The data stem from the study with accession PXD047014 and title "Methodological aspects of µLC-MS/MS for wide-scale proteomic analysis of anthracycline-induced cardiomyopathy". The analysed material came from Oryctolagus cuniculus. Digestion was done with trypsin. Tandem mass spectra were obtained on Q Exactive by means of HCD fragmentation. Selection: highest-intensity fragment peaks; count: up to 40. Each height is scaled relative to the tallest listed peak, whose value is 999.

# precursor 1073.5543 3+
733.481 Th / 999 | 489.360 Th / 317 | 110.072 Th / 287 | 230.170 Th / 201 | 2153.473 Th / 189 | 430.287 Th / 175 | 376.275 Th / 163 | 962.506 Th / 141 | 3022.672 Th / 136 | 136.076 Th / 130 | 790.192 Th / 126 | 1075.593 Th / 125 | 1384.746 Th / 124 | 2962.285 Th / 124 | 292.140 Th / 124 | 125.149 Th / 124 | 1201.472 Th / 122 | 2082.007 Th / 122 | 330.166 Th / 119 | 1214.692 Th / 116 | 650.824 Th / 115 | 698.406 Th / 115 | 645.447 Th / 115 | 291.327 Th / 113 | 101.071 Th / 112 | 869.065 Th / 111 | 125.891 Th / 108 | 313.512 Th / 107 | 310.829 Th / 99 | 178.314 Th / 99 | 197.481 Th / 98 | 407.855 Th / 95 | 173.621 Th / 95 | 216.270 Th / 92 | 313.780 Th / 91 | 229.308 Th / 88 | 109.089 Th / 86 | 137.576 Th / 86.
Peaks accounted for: 101.07: immonium Q, 110.07: immonium H, 136.08: immonium Y, 230.17: tag ion, 292.14: int PGH, 330.17: int TLD, 376.28: y1, 430.29: b2, 489.36: y2, 698.41: b5, 733.48: y4, 962.51: b7, 1075.59: b8
Potential peptides:
  (+229.16)-VTPNGYTLDQC(+45.99)IQTGVDNPGHPFIK(+229.16): strong, 90%
Modifications: a TMT 6/10/11-plex tag on the N-terminus, methylthio (MMTS) blocking on C11 and a TMT 6/10/11-plex tag on K25 | Theoretical neutral mass: 3217.6306 Da | Error: +3.3 ppm | Explained intensity: 52% | Bond coverage: 7 of 24 | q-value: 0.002 | Source protein: Creatine kinase S-type, mitochondrial (CKMT2, G1T0U9) | Residues: 80-104 | Organism: Oryctolagus cuniculus | Order not fixed by the main ion series: V1-T2, P3-G5, Y6-T7, D9-H21, P22-F23